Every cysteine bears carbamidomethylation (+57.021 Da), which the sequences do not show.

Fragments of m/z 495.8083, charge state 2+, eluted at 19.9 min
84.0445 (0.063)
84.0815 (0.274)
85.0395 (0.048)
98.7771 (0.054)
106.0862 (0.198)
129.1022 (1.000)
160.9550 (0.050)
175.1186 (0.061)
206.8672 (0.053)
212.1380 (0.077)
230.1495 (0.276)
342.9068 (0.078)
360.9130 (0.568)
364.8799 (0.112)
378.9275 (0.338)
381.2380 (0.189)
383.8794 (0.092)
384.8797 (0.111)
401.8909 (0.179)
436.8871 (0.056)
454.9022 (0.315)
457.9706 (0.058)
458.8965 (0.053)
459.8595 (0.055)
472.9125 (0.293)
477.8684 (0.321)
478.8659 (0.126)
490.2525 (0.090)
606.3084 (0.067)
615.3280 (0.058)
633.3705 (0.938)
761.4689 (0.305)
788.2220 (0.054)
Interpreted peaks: K-17 immonium 84.0815; y1 175.1186; b2-18 212.1380; b2 230.1495; y6^2 381.2380; y5 633.3705; y6 761.4689
Putative IDs:
  TKKPTIFR [90%]
PTMs: none
Calculated monoisotopic mass: 989.6022 Da
Precursor mass error: -0.2 ppm
Share of listed intensity explained: 32%
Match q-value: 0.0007
Source protein: Isoleucine--tRNA ligase (ileS, A0ABM5LW45)
Protein positions: 399-406
Protein's organism: Bacillus atrophaeus
Observed mass: 989.602 Da
Order not fixed by the main ion series: T1-K2, P4-F7

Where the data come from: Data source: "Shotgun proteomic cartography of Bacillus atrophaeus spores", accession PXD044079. Material from Bacillus atrophaeus ATCC 9372 was analysed. Sample conditions: strain: ATCC 9372; material: spores; extract: SDS-PAGE single band, trypsin digest. The proteins were cleaved with trypsin. Spectra were acquired on Q Exactive HF.